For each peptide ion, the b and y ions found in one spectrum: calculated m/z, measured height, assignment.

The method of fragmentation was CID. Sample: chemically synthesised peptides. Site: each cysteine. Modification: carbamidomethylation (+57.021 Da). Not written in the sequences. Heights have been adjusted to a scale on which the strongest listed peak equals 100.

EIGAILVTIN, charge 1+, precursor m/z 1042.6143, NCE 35
484.277; 6 = b5
559.345; 4 = y5
597.361; 15 = b6
696.429; 61 = b7
797.477; 57 = b8
910.561; 100 = b9

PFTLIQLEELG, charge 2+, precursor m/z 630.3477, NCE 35
189.123; 3 = y2
318.166; 8 = y3
447.209; 34 = y4
459.260; 8 = b4
560.293; 63 = y5
572.344; 76 = b5
688.351; 76 = y6
700.403; 74 = b6
801.435; 13 = y7
813.487; 50 = b7
914.519; 3 = y8
942.529; 24 = b8
1071.572; 100 = b9

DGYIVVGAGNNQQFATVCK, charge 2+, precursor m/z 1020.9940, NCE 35
307.143; 10 = y2
336.119; 10 = b3
406.212; 14 = y3
449.203; 11 = b4
507.260; 24 = y4
548.271; 24 = b5
578.297; 18 = y5
633.798; 5 = y11^2+
647.340; 23 = b6
669.317; 1 = y12^2+
697.828; 2 = y13^2+
704.361; 7 = b7
725.365; 22 = y6
747.362; 34 = y14^2+
775.398; 26 = b8
796.896; 13 = y15^2+
832.420; 10 = b9
853.424; 23 = y7
934.970; 3 = y17^2+
946.463; 20 = b10
963.481; 9 = y18^2+
981.482; 15 = y8
1060.506; 4 = b11
1095.525; 13 = y9
1188.564; 10 = b12
1209.568; 19 = y10
1266.590; 60 = y11
1316.623; 9 = b13
1337.627; 20 = y12
1394.648; 100 = y13
1463.691; 10 = b14
1493.717; 33 = y14
1534.729; 17 = b15
1592.785; 12 = y15
1635.776; 9 = b16
1734.845; 14 = b17
1894.875; 3 = b18

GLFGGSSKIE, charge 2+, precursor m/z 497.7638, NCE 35
148.060; 14 = y1
171.113; 4 = b2
261.145; 22 = y2
318.181; 14 = b3
367.695; 5 = b8^2+
375.203; 13 = b4
389.239; 6 = y3
412.711; 100 = y8^2+
424.237; 10 = b9^2+
432.224; 7 = b5
469.253; 3 = y9^2+
476.271; 12 = y4
519.256; 4 = b6
563.304; 8 = y5
606.288; 4 = b7
620.325; 25 = y6
677.346; 47 = y7
734.383; 44 = b8
824.415; 19 = y8
847.467; 76 = b9

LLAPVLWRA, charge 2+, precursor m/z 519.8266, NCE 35
227.175; 32 = b2
298.213; 33 = b3
371.224; 34 = y6^2+
395.265; 4 = b4
406.742; 85 = y7^2+
432.235; 12 = y3
463.285; 7 = y8^2+
475.303; 100 = b8^2+
494.334; 5 = b5
545.319; 6 = y4
607.418; 6 = b6
644.388; 2 = y5
741.441; 71 = y6
793.497; 6 = b7
812.478; 44 = y7
925.562; 1 = y8
949.598; 1 = b8

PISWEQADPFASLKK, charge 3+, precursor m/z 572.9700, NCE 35
211.144; 6 = b2
273.684; 1 = y5^2+
275.208; 5 = y2
298.176; 5 = b3
347.218; 2 = y6^2+
388.292; 1 = y3
395.745; 65 = y7^2+
453.258; 7 = y8^2+
475.324; 6 = y4
484.255; 11 = b4
488.777; 6 = y9^2+
546.361; 34 = y5
552.806; 7 = y10^2+
613.298; 12 = b5
617.327; 9 = y11^2+
693.429; 11 = y6
710.367; 15 = y12^2+
741.357; 22 = b6
753.883; 100 = y13^2+
785.899; 5 = b14^2+
790.482; 46 = y7
810.425; 28 = y14^2+
812.394; 5 = b7
905.509; 9 = y8
927.421; 30 = b8
976.546; 5 = y9

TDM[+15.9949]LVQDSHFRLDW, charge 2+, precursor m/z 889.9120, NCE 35
364.117; 4 = b3
477.201; 5 = b4
576.270; 7 = b5
589.309; 13 = y4
651.815; 1 = y10^2+
673.812; 24 = b11^2+
704.328; 3 = b6
708.357; 3 = y11^2+
730.354; 14 = b12^2+
736.378; 18 = y5
781.875; 25 = y12^2+
787.867; 100 = b13^2+
819.355; 5 = b7
839.388; 3 = y13^2+
873.437; 8 = y6
906.387; 1 = b8
960.469; 20 = y7
1043.446; 8 = b9
1075.496; 20 = y8
1190.515; 11 = b10
1203.554; 33 = y9
1302.623; 9 = y10
1346.616; 3 = b11
1415.707; 3 = y11

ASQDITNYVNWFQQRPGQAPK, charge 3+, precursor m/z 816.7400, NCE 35
402.162; 4 = b4
441.251; 1 = y8^2+
505.281; 2 = y9^2+
515.246; 7 = b5
578.815; 3 = y10^2+
597.336; 2 = y6
616.294; 3 = b6
671.854; 3 = y11^2+
728.876; 17 = y12^2+
730.337; 6 = b7
753.437; 4 = y7
778.410; 22 = y13^2+
859.942; 15 = y14^2+
893.400; 2 = b8
916.963; 28 = y15^2+
967.487; 100 = y16^2+
992.468; 1 = b9
1024.029; 20 = y17^2+
1081.542; 35 = y18^2+
1103.027; 1 = b19^2+
1145.572; 6 = y19^2+

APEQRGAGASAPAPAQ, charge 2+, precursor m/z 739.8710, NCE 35
218.114; 1 = y2
298.140; 2 = b3
315.166; 53 = y3
386.203; 2 = y4
483.256; 54 = y5
547.273; 2 = b12^2+
554.293; 11 = y6
582.299; 11 = b5
631.318; 5 = b14^2+
639.321; 2 = b6
641.325; 9 = y7
655.826; 2 = y14^2+
666.836; 37 = b15^2+
704.352; 4 = y15^2+
710.358; 14 = b7
712.362; 5 = y8
767.379; 6 = b8
769.384; 11 = y9
838.417; 15 = b9
840.421; 2 = y10
897.442; 5 = y11
925.449; 15 = b10
996.486; 100 = b11
1053.544; 3 = y12
1093.538; 4 = b12
1164.576; 93 = b13
1181.602; 2 = y13
1310.645; 1 = y14
1332.666; 5 = b15

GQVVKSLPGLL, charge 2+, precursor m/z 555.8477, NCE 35
186.087; 10 = b2
245.186; 2 = y2
285.156; 14 = b3
302.207; 1 = y3
356.721; 2 = b7^2+
384.224; 11 = b4
399.260; 86 = y4
433.758; 3 = b9^2+
463.308; 4 = y9^2+
490.300; 100 = b10^2+
512.319; 11 = b5
527.337; 13 = y10^2+
599.351; 8 = b6
712.435; 77 = b7
727.471; 15 = y7
809.488; 2 = b8
826.540; 32 = y8
866.509; 6 = b9
925.608; 24 = y9
979.594; 8 = b10

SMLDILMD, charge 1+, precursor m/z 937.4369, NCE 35
332.164; 1 = b3
378.169; 3 = y3
447.191; 9 = b4
491.253; 4 = y4
560.275; 33 = b5
606.280; 2 = y5
673.359; 87 = b6
719.364; 5 = y6
804.399; 100 = b7

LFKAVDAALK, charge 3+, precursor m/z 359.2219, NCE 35
147.113; 6 = y1
201.639; 3 = y4^2+
259.153; 4 = y5^2+
260.197; 5 = y2
261.160; 8 = b2
280.184; 5 = b5^2+
331.234; 13 = y3
337.697; 10 = b6^2+
344.205; 2 = y7^2+
373.216; 3 = b7^2+
402.271; 15 = y4
408.253; 48 = y8^2+
408.734; 23 = b8^2+
460.292; 2 = b4
465.276; 1 = b9^2+
481.787; 100 = y9^2+
517.298; 16 = y5
559.360; 3 = b5
616.366; 2 = y6
674.387; 2 = b6
687.404; 12 = y7
816.461; 2 = b8

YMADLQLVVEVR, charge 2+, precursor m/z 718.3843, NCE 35
274.187; 31 = y2
295.111; 21 = b2
357.729; 5 = y6^2+
366.148; 14 = b3
403.230; 63 = y3
421.758; 2 = y7^2+
478.300; 2 = y8^2+
481.175; 17 = b4
502.298; 98 = y4
571.332; 39 = y10^2+
594.259; 34 = b5
601.367; 89 = y5
636.853; 18 = y11^2+
714.451; 19 = y6
722.318; 6 = b6
835.402; 48 = b7
842.509; 98 = y7
934.470; 77 = b8
955.594; 36 = y8
1033.539; 51 = b9
1070.620; 46 = y9
1141.658; 100 = y10
1162.581; 21 = b10
1261.650; 35 = b11
1272.698; 5 = y11